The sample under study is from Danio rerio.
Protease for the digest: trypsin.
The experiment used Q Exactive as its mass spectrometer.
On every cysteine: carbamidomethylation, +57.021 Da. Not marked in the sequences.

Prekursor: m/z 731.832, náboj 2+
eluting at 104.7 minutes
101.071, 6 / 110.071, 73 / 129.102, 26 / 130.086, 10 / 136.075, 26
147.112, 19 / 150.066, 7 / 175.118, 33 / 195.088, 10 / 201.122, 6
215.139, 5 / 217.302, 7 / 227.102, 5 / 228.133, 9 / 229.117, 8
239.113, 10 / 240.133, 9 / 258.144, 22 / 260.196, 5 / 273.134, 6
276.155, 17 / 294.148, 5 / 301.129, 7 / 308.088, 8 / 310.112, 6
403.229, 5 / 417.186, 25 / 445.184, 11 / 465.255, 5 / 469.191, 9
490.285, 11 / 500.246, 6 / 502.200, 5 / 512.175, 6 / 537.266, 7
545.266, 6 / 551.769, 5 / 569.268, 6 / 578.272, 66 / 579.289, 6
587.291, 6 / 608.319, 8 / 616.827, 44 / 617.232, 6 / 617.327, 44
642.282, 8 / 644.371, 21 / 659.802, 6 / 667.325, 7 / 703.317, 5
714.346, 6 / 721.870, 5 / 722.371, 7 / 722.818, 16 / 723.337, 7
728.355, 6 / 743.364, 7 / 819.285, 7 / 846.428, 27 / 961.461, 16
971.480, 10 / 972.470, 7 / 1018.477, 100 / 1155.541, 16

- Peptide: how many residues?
  A total of 13 residues.

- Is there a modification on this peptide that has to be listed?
  No modification to report.

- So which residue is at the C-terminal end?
  R = arginine.

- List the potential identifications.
  1) GSYHGDSDLQLDR | firm, 99%

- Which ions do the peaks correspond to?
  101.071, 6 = immonium Q / 110.071, 73 = immonium H / 129.102, 26 = ? / 130.086, 10 = ? / 136.075, 26 = immonium Y
147.112, 19 = ? / 150.066, 7 = ? / 175.118, 33 = y1 / 195.088, 10 = int. HG / 201.122, 6 = int. DL-CO
215.139, 5 = ? / 217.302, 7 = ? / 227.102, 5 = ? / 228.133, 9 = ? / 229.117, 8 = int. DL
239.113, 10 = ? / 240.133, 9 = ? / 258.144, 22 = ? / 260.196, 5 = ? / 273.134, 6 = int. YH-CO
276.155, 17 = ? / 294.148, 5 = ? / 301.129, 7 = int. YH / 308.088, 8 = ? / 310.112, 6 = int. HGD
403.229, 5 = y3 / 417.186, 25 = a4 / 445.184, 11 = b4 / 465.255, 5 = ? / 469.191, 9 = ?
490.285, 11 = ? / 500.246, 6 = ? / 502.200, 5 = b5 / 512.175, 6 = ? / 537.266, 7 = ?
545.266, 6 = ? / 551.769, 5 = ? / 569.268, 6 = y10-H2O²⁺ / 578.272, 66 = y10²⁺ / 579.289, 6 = ?
587.291, 6 = ? / 608.319, 8 = ? / 616.827, 44 = ? / 617.232, 6 = b6 / 617.327, 44 = ?
642.282, 8 = ? / 644.371, 21 = y5 / 659.802, 6 = y11²⁺ / 667.325, 7 = ? / 703.317, 5 = y12²⁺
714.346, 6 = ? / 721.870, 5 = ? / 722.371, 7 = ? / 722.818, 16 = parent-H2O²⁺ / 723.337, 7 = ?
728.355, 6 = ? / 743.364, 7 = ? / 819.285, 7 = b8 / 846.428, 27 = y7 / 961.461, 16 = y8
971.480, 10 = ? / 972.470, 7 = ? / 1018.477, 100 = y9 / 1155.541, 16 = y10

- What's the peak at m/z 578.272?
  m/z: 578.272 | Ion: y10²⁺ | Description: the last 10 residues (HGDSDLQLDR), charge 2+

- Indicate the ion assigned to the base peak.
  Ion y9 is the peak at m/z 1018.477: the last 9 residues (GDSDLQLDR), charge 1+.